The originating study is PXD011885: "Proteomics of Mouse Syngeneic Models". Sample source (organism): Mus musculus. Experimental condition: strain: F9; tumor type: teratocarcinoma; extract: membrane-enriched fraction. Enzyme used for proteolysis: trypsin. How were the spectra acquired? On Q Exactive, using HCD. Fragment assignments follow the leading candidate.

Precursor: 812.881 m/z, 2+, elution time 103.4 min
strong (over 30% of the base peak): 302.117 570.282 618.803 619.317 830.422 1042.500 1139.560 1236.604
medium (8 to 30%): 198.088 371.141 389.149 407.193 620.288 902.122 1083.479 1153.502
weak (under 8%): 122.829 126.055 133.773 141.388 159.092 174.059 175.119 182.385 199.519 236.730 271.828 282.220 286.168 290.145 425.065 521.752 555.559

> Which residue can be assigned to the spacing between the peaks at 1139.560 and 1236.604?
Measured gap 97.044 versus residue mass 97.053: a match to proline (P).

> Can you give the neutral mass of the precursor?
1623.747 Da = 2 × (m/z − 1.00728).

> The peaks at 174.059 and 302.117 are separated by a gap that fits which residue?
The gap equals 128.058 and corresponds to glutamine (Q), which has a residue mass of 128.059.

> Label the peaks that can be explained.
b1 174.059
y1 175.119
b2 302.117
b3-H2O 371.141
b3 389.149
int PPPD 407.193
y9^2 521.752
y10^2 570.282
y11^2 618.803
y5 620.288
y7 830.422
y9 1042.500
y10 1139.560
y11 1236.604

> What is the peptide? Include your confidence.
(ac)-MQSPPPDPLGDC(cam)LR
Probability: 0.99
Also possible: nothing close

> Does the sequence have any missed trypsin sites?
Missed cleavages: none.

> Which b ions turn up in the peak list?
b1, b2 and b3.

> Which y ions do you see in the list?
y1, y5, y7, y9, y10 and y11.

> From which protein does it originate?
Transmembrane protein 120A (Tmem120a, Q8C1E7), residues 1 to 14.